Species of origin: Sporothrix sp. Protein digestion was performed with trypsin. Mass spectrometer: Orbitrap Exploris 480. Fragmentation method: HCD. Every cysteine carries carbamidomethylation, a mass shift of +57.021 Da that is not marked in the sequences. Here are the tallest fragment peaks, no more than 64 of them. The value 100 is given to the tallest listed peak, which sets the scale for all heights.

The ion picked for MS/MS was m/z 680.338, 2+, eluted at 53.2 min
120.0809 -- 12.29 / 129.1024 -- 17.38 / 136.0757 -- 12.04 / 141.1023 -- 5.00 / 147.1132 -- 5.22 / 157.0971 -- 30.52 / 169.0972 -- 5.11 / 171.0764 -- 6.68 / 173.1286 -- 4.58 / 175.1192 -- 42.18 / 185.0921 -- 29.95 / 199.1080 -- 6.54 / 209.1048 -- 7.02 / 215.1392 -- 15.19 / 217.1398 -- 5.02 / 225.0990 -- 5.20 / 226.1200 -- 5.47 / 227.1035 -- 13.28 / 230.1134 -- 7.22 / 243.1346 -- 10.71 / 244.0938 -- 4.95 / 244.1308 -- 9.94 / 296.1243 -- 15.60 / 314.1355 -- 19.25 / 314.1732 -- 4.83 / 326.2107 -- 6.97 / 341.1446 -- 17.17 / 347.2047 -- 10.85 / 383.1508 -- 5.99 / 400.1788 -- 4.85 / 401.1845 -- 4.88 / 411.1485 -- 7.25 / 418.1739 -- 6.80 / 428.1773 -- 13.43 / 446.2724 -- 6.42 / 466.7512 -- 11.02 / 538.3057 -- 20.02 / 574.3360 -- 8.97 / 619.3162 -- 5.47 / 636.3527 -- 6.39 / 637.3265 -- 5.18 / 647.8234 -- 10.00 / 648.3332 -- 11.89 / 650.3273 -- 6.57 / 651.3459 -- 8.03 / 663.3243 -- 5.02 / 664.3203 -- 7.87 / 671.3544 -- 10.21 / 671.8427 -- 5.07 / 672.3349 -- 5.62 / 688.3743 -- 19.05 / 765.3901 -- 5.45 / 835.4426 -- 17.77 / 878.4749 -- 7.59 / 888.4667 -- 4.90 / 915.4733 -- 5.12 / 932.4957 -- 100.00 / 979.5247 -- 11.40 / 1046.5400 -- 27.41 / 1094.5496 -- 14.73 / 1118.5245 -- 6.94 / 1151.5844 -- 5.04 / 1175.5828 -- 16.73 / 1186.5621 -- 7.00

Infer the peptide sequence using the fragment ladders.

The 2+ precursor at m/z 680.338 corresponds to a neutral mass of 1358.661 Da.

y ladder from the C-terminus, baseline water + proton = 19.018:
y1 175.1192: +156.1014 = R
y3 347.2047: +172.0855 = a gap consistent with A + T
y4 446.2724: +99.0677 = V
y5 574.3360: +128.0636 = Q
y6 688.3743: +114.0383 = N
y7 835.4426: +147.0683 = F
y8 932.4957: +97.0531 = P
y9 1046.5400: +114.0443 = N
y10 1175.5828: +129.0428 = E
Intact peptide (MH+) less the final y ion: 184.09 = a gap consistent with P + S

Here is the b series, read from the N-terminus and starting from a proton (1.007):
b2 185.0921: +184.0848 = a gap consistent with P + S
b3 314.1355: +129.0434 = E
b4 428.1773: +114.0418 = N

From these steps alone: [gap 184.0848]ENPFNQV[gap 172.0855]R.

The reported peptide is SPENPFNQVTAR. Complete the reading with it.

Gap 184.0848 -> SP (184.085)
Gap 172.0855 -> TA (172.085)
Calculated mass 1358.658 Da; observed 1358.661 Da.

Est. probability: 99%
Interpreted peaks: 120.0809: imm(F) | 157.0971: a2 | 175.1192: y1 | 185.0921: b2 | 199.1080: int PE-CO | 227.1035: int PE | 244.0938: int EN | 296.1243: b3-H2O | 314.1355: b3 | 341.1446: int PEN | 347.2047: y3 | 411.1485: b4-NH3 | 428.1773: b4 | 446.2724: y4 | 466.7512: y8^2+ | 574.3360: y5 | 671.3544: y6-NH3 | 688.3743: y6 | 835.4426: y7 | 915.4733: y8-NH3 | 932.4957: y8 | 1046.5400: y9 | 1175.5828: y10